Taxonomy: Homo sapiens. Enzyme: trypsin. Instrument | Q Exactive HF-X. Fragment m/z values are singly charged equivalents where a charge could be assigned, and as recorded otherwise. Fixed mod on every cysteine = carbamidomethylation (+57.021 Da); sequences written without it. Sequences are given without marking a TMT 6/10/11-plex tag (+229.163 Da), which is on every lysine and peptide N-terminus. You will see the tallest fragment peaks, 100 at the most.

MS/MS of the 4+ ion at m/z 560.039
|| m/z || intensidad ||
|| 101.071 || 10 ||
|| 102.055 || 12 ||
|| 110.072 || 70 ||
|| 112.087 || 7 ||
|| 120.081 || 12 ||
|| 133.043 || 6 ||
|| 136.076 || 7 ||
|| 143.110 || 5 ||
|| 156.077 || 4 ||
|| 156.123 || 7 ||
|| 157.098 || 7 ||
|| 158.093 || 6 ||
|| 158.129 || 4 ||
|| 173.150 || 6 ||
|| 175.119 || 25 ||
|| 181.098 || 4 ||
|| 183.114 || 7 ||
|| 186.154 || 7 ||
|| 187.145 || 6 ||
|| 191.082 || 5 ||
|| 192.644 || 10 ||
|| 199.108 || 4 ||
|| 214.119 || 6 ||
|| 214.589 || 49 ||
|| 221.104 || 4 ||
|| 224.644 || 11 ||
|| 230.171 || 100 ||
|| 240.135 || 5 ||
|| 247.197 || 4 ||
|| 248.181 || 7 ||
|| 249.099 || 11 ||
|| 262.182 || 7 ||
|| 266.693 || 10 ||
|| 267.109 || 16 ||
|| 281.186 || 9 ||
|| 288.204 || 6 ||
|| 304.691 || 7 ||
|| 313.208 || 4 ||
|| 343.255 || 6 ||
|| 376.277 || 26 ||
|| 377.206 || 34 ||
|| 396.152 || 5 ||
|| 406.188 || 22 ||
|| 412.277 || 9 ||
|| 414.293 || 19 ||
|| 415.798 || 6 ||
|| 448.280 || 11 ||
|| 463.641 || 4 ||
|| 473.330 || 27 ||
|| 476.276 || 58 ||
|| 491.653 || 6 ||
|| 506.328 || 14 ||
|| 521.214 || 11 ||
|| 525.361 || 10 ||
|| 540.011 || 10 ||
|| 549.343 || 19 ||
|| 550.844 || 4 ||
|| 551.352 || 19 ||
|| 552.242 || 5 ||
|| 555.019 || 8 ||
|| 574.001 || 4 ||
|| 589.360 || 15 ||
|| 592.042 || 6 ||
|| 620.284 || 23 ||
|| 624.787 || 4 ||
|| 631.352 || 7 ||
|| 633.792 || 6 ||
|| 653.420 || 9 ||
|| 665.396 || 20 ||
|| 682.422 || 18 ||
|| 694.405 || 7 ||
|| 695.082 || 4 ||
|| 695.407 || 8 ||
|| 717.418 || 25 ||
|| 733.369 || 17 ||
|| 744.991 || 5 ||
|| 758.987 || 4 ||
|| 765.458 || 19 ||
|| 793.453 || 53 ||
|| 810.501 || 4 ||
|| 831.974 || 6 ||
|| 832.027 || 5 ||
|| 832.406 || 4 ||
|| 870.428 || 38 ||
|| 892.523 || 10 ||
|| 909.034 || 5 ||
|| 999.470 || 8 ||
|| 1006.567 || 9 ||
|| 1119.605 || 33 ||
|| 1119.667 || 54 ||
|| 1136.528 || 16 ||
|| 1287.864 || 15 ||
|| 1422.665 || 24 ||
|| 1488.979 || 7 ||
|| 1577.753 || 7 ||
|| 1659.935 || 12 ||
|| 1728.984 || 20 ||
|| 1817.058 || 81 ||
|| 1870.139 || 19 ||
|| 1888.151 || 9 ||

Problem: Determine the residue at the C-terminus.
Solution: It is arginine (R).

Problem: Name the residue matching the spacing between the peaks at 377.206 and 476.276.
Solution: Taking the difference yields 99.070, in agreement with valine (V), residue mass 99.068.

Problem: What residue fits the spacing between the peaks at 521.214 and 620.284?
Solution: Gap of 99.070 observed, consistent with residue mass 99.068 for valine (V).

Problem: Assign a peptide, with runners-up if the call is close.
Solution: M(ox)VLAGVGVEHEHLVDCAR [very high]

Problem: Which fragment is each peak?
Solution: immonium E (102.06) | immonium H (110.07) | immonium R-NH3 (112.09) | immonium C(cam) (133.04) | y1-NH3 (158.09) | y1 (175.12) | int(GVG) (214.12) | intact tag (230.17) | b1 (377.21) | int(EHE) (396.15) | y3 (406.19) | b2-CH4SO (412.28) | a2 (448.28) | b2 (476.28) | y4 (521.21) | b3-CH4SO (525.36) | b3 (589.36) | y5 (620.28) | b5-CH4SO (653.42) | b5 (717.42) | y6 (733.37) | y7 (870.43) | y8 (999.47) | y9 (1136.53) | y14 (1577.75)

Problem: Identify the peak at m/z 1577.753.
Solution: The signal at m/z 1577.753 corresponds to y14, namely the last 14 residues (GVGVEHEHLVDCAR), charge 1+.

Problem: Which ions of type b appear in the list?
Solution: b1, b2, b3 and b5.

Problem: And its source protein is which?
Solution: Mitochondrial-processing peptidase subunit alpha (PMPCA, Q10713), residues 251 to 268.

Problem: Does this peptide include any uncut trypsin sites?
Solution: It has none.